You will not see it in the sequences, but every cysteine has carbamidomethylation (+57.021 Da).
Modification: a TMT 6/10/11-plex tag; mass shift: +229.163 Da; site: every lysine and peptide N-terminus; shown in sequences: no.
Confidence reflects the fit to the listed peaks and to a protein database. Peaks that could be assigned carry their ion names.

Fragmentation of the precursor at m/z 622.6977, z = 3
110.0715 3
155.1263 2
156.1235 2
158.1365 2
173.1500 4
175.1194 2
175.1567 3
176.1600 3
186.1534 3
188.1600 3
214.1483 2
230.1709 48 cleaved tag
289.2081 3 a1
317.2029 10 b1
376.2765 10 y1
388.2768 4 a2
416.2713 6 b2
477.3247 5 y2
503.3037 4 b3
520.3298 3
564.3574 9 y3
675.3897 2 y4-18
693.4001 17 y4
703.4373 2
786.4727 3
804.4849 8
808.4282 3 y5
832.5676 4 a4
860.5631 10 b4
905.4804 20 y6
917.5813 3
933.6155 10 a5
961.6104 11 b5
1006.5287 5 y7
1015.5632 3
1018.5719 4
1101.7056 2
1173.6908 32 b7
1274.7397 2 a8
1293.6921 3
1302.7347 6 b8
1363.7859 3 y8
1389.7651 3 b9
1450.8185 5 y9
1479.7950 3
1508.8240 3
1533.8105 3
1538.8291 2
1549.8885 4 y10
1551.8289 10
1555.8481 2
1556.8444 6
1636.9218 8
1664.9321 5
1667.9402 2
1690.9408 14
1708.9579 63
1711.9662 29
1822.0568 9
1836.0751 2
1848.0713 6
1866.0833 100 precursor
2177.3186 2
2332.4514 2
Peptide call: SVSKTPDESTK (confident, 99%)
Precursor error: -0.1 ppm
Intensity explained: 59%
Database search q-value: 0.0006
Species: Homo sapiens
Observed mass: 1865.071 Da
Order not fixed by the main ion series: none

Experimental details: The material is from Homo sapiens. Conditions of this sample: strain: iPSC line with NKX2-1 GFP and SFTPC tdTomato reporters; material: iPSC-derived alveolar epithelial type 2 cells; genotype: doxycycline-inducible KRAS G12D in AAVS1; extract: whole proteome; tmt mix: doxycycline vs vehicle. The peptides come from proteins digested with trypsin. Analysis was carried out on Q Exactive HF-X. The peak lists were processed by MaxQuant, which moves fragments of known charge to their 1+ m/z.